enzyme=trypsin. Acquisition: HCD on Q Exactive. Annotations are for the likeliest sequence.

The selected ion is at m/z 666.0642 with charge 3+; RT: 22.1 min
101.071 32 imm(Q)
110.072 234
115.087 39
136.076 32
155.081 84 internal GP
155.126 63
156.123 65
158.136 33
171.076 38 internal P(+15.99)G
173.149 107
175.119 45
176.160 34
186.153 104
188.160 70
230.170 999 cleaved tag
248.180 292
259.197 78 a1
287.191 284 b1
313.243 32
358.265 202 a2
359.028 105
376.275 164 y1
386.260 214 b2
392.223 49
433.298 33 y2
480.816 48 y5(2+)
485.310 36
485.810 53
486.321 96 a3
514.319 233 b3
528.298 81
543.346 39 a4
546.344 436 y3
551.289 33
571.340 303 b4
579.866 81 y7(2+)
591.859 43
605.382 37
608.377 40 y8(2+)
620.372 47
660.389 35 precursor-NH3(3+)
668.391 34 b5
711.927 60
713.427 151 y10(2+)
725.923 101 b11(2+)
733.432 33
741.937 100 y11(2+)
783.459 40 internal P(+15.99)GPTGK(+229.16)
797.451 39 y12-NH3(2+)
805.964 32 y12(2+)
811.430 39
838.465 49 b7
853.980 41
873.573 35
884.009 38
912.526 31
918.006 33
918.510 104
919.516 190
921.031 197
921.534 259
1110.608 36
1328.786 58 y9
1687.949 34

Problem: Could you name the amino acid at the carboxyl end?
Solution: Residue: lysine (K).

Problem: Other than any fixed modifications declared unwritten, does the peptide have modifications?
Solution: Yes, list a TMT 6/10/11-plex tag on the N-terminus, oxidation on P6, a TMT 6/10/11-plex tag on K11, oxidation on P12 and a TMT 6/10/11-plex tag on K14.

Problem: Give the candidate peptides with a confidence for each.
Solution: (+229.16)-GVQGPP(+15.99)GPTGK(+229.16)P(+15.99)GK(+229.16)
ID confidence: 0.90

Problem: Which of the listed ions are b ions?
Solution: b1, b2, b3, b4, b5, b7 and b11.

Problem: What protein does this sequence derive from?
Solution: Collagen alpha-1(XI) chain (COL11A1, P12107), residues 565 to 578.